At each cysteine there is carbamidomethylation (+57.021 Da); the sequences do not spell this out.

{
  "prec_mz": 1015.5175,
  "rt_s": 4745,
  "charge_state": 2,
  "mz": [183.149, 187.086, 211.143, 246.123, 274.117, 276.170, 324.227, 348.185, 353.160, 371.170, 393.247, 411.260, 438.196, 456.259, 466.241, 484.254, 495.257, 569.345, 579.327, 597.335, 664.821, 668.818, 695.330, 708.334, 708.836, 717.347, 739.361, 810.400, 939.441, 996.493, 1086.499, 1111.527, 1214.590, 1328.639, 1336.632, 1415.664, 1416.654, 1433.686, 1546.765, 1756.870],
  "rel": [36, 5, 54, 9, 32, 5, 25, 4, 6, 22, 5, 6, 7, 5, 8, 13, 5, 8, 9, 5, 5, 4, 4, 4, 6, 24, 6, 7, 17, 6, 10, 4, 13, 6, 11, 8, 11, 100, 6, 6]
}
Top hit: SWPILPPQDTSLAEFKNS
Probability correct: 0.99
Could also be: -
Modifications: none
Calculated monoisotopic mass: 2029.0157 Da
Precursor mass error: +2.4 ppm
Explained intensity: 84%
Source protein: Uncharacterized protein (ASPBRDRAFT_179032, A0A1L9UH85)
Measured neutral mass: 2029.020 Da
Stretches of unproven order: S1-W2, P7-Q8, T10-L12, A13-E14, K16-S18
Labelled peaks:
* 183.149 = PI-CO internal
* 211.143 = PI internal
* 246.123 = a2
* 274.117 = b2
* 276.170 = FK internal
* 324.227 = PIL internal
* 348.185 = y3
* 353.160 = b3-H2O
* 371.170 = b3
* 438.196 = PPQD internal
* 456.259 = a4
* 466.241 = b4-H2O
* 484.254 = b4
* 495.257 = y4
* 569.345 = a5
* 579.327 = b5-H2O
* 597.335 = b5
* 668.818 = y12++
* 695.330 = y6
* 708.334 = y13-H2O++
* 708.836 = y13-NH3++
* 717.347 = y13++
* 996.493 = y9
* 1111.527 = y10
* 1336.632 = y12
* 1415.664 = y13-H2O
* 1416.654 = y13-NH3
* 1433.686 = y13
* 1546.765 = y14

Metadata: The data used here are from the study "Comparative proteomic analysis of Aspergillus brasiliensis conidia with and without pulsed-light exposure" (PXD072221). The origin of the sample is Aspergillus brasiliensis CBS 101740. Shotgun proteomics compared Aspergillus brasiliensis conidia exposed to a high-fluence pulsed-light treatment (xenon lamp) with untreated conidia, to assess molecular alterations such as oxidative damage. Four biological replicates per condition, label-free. Sample conditions: strain: CBS 101740; material: conidia; treatment: untreated control; dose: 0 J/cm2. Enzymatic digestion was performed using trypsin. The spectra were recorded on Q Exactive HF.